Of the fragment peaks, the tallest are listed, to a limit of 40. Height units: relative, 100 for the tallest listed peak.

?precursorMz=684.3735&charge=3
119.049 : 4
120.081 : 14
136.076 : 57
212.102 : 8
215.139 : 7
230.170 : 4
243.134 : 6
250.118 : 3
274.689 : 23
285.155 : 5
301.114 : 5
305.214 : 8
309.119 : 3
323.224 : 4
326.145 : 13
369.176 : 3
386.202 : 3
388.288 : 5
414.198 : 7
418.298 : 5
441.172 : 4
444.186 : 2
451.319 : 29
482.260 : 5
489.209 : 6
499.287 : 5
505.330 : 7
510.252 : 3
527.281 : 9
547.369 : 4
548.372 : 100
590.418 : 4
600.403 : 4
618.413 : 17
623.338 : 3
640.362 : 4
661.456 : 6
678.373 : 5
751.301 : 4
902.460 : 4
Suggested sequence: IEGNLIFDPNNYLPK[+304.2071], high
Formula: C89[13C]7H148N20[15N]2O27
Theoretical neutral mass: 2050.1060 Da
Precursor error: -3.6 ppm
Share of listed intensity explained: 82%
Bonds covered: 8 of 14
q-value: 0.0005
Neutral mass: 2050.099 Da
Residues the ladder does not order: I1-E2, G3-N4, F7-D8, P9-Y12
Identified fragments:
- immonium F, 120.081
- immonium Y, 136.076
- internal PN, 212.102
- a2, 215.139
- b2, 243.134
- y2^2, 274.689
- internal GNL, 285.155
- internal EGN, 301.114
- cleaved tag, 305.214
- internal PNN, 326.145
- a4, 386.202
- b4, 414.198
- internal DPNN, 441.172
- y1, 451.319
- internal PNNY, 489.209
- a5, 499.287
- b5-NH3, 510.252
- b5, 527.281
- y2, 548.372
- b6-NH3, 623.338
- b6, 640.362
- y3, 661.456
- precursor-H2O^3, 678.373
- b8, 902.460

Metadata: The sample originates from Homo sapiens. The peptides result from digestion with trypsin. Instrument: Orbitrap Exploris 480; fragmentation: HCD.